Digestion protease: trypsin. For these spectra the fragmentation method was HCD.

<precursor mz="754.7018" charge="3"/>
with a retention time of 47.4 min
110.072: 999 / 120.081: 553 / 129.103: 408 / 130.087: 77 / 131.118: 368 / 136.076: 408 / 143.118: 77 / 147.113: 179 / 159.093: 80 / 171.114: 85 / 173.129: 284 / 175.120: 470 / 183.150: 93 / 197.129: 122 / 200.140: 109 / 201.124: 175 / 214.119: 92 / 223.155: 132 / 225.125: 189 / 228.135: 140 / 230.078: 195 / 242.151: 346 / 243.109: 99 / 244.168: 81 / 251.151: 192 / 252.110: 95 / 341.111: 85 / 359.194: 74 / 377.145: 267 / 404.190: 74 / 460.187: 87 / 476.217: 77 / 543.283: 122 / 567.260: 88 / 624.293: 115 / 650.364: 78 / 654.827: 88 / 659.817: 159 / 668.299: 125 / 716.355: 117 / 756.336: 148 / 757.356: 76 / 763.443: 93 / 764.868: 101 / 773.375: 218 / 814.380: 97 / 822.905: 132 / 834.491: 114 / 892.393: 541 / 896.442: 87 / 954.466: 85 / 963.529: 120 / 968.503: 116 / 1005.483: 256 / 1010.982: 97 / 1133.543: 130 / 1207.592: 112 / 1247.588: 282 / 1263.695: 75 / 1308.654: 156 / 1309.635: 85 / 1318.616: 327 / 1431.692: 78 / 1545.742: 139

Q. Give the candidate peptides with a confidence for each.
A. IQNDFVNLANQLHSTYNDR
Reliability: 0.99

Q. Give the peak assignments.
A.
- 110.07: imm H
- 120.08: imm F
- 136.08: imm Y
- 175.12: y1+
- 200.14: NL-CO internal
- 214.12: VN internal
- 223.16: LH-CO internal
- 225.13: b2-NH3+
- 228.14: NL internal
- 230.08: ND internal
- 242.15: b2+
- 243.11: QN internal
- 251.15: LH internal
- 377.15: NDF internal
- 404.19: y3+
- 476.22: NDFV internal
- 567.26: y4+
- 624.29: y10++
- 659.82: y11++
- 668.30: y5+
- 716.36: y12++
- 764.87: y13-NH3++
- 773.38: y13++
- 814.38: b7-NH3+
- 822.91: y14++
- 892.39: y7+
- 896.44: y15++
- 1005.48: y8+
- 1010.98: y17++
- 1133.54: y9+
- 1247.59: y10+
- 1318.62: y11+
- 1431.69: y12+
- 1545.74: y13+